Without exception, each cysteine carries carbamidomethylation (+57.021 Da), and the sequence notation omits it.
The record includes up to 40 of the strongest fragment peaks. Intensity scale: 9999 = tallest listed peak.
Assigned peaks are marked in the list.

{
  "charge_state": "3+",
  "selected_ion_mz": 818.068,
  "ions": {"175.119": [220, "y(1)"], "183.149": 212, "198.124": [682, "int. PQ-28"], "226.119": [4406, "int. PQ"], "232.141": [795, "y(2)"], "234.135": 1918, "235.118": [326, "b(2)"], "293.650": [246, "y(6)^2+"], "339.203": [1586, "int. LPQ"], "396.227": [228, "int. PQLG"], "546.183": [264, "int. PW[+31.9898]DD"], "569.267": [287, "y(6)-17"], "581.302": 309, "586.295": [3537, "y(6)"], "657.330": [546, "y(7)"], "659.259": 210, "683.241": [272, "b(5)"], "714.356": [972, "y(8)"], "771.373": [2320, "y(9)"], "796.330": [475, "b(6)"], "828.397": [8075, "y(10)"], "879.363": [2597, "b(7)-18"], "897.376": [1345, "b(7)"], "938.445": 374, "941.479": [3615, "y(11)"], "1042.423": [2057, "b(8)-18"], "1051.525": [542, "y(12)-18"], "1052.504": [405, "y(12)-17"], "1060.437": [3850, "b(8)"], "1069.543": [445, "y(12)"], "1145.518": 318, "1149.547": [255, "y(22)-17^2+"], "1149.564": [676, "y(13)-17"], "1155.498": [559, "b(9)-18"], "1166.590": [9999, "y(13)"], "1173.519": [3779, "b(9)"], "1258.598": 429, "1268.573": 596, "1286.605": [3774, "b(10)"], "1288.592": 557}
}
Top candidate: HPW[+31.9898]DDITYILPQLGGGAPGAEGR
Reliability: 85%
Other candidates: none of these (15%)
Modifications: dioxidation on W3
Molecular formula: C109H162N30O35
Calculated monoisotopic mass: 2451.1819 Da
Intensity explained: 92%
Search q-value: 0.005
Source protein: ATP citrate synthase (BJF96_g365, A0A2J8D2Y1)
Observed mass: 2451.182 Da
Residues the ladder does not order: H1-P2, W3-D5, P18-E21

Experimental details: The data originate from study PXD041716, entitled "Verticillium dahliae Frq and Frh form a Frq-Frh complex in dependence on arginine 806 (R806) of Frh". Taxon: Verticillium dahliae JR2. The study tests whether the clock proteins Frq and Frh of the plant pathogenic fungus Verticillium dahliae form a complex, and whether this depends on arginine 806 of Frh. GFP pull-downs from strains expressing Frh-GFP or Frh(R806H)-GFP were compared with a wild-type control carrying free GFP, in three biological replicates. Conditions of this sample: strain: JR2; material: mycelium; medium: simulated xylem medium; time: 2 days; extract: GFP pull-down eluate. Protease for the digest: trypsin. Analysis was carried out on Q Exactive HF. Where isotope peaks gave a fragment's charge, it was converted to its singly charged m/z.